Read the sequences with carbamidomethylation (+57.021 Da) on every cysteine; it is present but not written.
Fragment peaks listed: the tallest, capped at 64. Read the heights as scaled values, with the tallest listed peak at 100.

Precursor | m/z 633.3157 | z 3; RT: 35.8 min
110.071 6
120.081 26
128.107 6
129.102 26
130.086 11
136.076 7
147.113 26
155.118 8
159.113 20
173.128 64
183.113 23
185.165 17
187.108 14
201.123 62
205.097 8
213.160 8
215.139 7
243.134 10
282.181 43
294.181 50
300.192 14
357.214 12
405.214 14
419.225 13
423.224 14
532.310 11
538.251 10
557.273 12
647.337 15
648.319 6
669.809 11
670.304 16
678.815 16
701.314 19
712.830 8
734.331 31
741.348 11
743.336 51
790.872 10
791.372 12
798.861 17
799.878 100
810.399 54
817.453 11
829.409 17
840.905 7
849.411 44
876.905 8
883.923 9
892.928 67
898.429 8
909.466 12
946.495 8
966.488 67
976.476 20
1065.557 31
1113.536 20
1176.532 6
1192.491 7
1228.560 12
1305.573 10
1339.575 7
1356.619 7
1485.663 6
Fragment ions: 799.878 (y12++), 892.928 (y14++), 173.128 (a2), 201.123 (b2), 743.336 (y11++), 294.181 (y2), 849.411 (y13++), 282.181 (b3-H2O), 734.331 (y11-H2O++), 120.081 (imm(F)), 147.113 (y1), 129.102 (y1-H2O), 183.113 (b2-H2O), 159.113 (internal SV-CO), 976.476 (y7), 1113.536 (y8), 701.314 (y5), 829.409 (y6), 185.165 (internal VL-CO), 670.304 (y10-NH3++), 678.815 (y10++), 187.108 (internal SV), 405.214 (y3-H2O), 423.224 (y3), 300.192 (b3), 791.372 (y12-NH3++), 1228.560 (y9), 557.273 (y8++), 669.809 (y10-H2O++), 130.086 (y1-NH3), 790.872 (y12-H2O++), 538.251 (y4), 243.134 (internal LE), 883.923 (y14-H2O++), 213.160 (internal VL), 840.905 (y13-NH3++), 136.076 (imm(Y)), 215.139 (internal LE-CO), 1356.619 (y10), 110.071 (imm(H)), 1485.663 (y11)
Candidate: LSVLEQDHFKYDEFK
How sure: 0.99
Runners-up: none
Modifications: none
Theoretical neutral mass: 1896.9258 Da
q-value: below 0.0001
Precursor neutral mass: 1896.925 Da
Likely interfering peptide: VTVGVYDINTGK [z=2] - 357.214 (b4), 419.225 (y4), 532.310 (y5), 647.337 (y6), 810.399 (y7), 909.466 (y8), 966.488 (y9), 1065.557 (y10)

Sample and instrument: Sample species: Prevotella intermedia ATCC 25611 = DSM 20706. Experimental condition: strain: ATCC 25611; medium: brain-heart infusion and tryptic soy broth with hemin, vitamin K and cysteine; time: 24 h growth. Proteolytic enzyme: trypsin. The instrument in this experiment was Orbitrap Fusion Lumos.